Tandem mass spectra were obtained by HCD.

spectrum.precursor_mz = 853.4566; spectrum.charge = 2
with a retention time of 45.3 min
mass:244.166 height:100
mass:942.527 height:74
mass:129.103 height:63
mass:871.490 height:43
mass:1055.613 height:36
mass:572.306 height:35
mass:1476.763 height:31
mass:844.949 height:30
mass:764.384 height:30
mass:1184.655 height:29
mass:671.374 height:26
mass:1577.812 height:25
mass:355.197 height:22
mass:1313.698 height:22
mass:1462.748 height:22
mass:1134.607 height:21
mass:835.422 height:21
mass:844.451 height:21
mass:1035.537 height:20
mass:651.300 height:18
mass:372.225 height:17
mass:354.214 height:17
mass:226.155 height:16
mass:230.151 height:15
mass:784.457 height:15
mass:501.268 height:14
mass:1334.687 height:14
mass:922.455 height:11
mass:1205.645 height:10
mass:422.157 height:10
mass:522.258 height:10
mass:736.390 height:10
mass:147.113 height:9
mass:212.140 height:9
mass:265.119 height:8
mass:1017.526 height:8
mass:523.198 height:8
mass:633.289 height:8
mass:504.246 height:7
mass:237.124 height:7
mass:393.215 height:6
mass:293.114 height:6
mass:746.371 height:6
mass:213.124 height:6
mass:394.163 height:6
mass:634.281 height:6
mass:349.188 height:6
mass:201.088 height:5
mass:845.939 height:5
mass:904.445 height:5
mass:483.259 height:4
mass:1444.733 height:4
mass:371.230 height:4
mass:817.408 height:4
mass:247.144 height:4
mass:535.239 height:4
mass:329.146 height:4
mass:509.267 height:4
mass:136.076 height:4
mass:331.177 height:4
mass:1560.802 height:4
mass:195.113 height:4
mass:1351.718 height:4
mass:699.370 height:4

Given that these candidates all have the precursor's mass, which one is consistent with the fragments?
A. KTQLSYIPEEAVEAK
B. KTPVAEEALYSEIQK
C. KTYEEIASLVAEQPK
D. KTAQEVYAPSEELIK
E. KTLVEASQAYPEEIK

The answer is C. Tally of matched b and y ions: 4 for A, 4 for B, 26 for C, 4 for D and 4 for E.

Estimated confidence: 99%
Explained peaks: 244.166 (y2); 942.527 (y9); 129.103 (y1-H2O); 871.490 (y8); 1055.613 (y10); 572.306 (y5); 1476.763 (y13); 844.949 (precursor-NH3 2+); 764.384 (b6); 1184.655 (y11); 671.374 (y6); 1577.812 (y14); 355.197 (y3-NH3); 1313.698 (y12); 1462.748 (b13); 1134.607 (b10); 835.422 (b7); 844.451 (precursor-H2O 2+); 1035.537 (b9); 651.300 (b5); 372.225 (y3); 354.214 (y3-H2O); 226.155 (y2-H2O); 230.151 (b2); 784.457 (y7); 501.268 (y4); 1334.687 (b12); 922.455 (b8); 1205.645 (b11); 422.157 (int. YEE); 522.258 (b4); 736.390 (a6); 147.113 (y1); 212.140 (b2-H2O); 265.119 (int. TY); 1017.526 (b9-H2O); 633.289 (b5-H2O); 504.246 (b4-H2O); 237.124 (int. TY-CO); 393.215 (b3); 293.114 (int. YE); 746.371 (b6-H2O); 213.124 (b2-NH3); 394.163 (int. TYE); 201.088 (int. AE); 904.445 (b8-H2O); 483.259 (y4-H2O); 1444.733 (b13-H2O); 371.230 (int. ASLV); 817.408 (b7-H2O); 535.239 (int. YEEI); 329.146 (int. AEQ); 509.267 (b9-H2O 2+); 136.076 (imm Y)